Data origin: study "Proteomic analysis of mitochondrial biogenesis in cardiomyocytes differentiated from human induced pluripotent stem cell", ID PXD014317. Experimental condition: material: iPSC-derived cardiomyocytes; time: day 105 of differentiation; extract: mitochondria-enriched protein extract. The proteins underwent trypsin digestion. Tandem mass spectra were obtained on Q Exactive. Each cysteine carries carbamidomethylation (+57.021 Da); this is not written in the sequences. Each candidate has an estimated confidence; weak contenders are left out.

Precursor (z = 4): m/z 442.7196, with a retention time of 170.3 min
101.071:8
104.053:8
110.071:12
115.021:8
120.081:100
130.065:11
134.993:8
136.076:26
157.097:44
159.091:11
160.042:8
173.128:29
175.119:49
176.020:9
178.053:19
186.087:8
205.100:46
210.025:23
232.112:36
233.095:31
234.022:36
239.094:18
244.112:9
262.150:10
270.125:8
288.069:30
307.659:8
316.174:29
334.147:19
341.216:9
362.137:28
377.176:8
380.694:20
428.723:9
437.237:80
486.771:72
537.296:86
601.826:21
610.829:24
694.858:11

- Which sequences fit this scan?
  TMEWFTVLEHYRR
Confidence: 99%

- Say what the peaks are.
  - imm(M), 104.053
- imm(H), 110.071
- imm(F), 120.081
- imm(Y), 136.076
- imm(W), 159.091
- y1, 175.119
- a2, 205.100
- b2, 233.095
- y4-NH3^2, 307.659
- y4^2, 316.174
- b3, 362.137
- y5^2, 380.694
- y6-NH3^2, 428.723
- y6^2, 437.237
- y7^2, 486.771
- y8^2, 537.296
- y9-H2O^2, 601.826
- y9^2, 610.829
- y10-H2O^2, 694.858